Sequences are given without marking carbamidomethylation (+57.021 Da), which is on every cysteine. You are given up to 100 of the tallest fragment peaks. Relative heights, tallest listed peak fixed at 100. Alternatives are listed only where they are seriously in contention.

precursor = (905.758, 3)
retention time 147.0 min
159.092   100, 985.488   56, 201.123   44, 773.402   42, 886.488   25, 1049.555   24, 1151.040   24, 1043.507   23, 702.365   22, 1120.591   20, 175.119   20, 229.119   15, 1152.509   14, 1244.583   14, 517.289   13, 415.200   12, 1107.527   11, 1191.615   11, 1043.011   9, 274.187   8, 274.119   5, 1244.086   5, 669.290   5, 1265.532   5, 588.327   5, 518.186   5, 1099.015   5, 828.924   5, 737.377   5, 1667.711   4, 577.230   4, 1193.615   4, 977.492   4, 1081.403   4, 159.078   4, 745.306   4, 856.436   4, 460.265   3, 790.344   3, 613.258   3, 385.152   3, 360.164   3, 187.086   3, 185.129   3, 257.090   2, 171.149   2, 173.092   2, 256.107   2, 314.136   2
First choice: DIWSEDPTDALASTAAYLANAGWVR and a sodium ion in place of a proton (+21.982 Da), position not fixed by the fragments
Match confidence: high
Species: Ruegeria pomeroyi; Precursor neutral mass: 2714.252 Da
Identified fragments: Imm-W (159.092) | int(TA) (173.092) | y(1) (175.119) | int(AL) (185.129) | a(2) (201.123) | b(2) (229.119) | int(WS-H2O) (256.107) | int(WS) (274.119) | y(2) (274.187) | int(DPT) (314.136) | b(3) (415.200) | y(3) (460.265) | y(4) (517.289) | int(WSED) (518.186) | y(5) (588.327) | b(5)-H2O (613.258) | y(6) (702.365) | y(7) (773.402) | y(8) (886.488) | y(19) 2+ (985.488) | y(20) 2+ (1043.011) | y(9) (1049.555) | b(9) (1081.403) | y(21)-NH3 2+ (1099.015) | y(21) 2+ (1107.527) | y(10) (1120.591) | y(22) 2+ (1151.040) | y(11) (1191.615) | y(23) 2+ (1244.086) | y(23) 2+ M+1 (1244.583) | b(11) (1265.532)

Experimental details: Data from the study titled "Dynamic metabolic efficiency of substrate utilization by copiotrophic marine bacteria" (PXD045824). The study's record names Alteromonas macleodii and Ruegeria pomeroyi DSS-3. Experimental condition: strain: DSS-3; material: cells; medium: acetate. The sample was digested using trypsin. For these measurements the instrument was Orbitrap Fusion.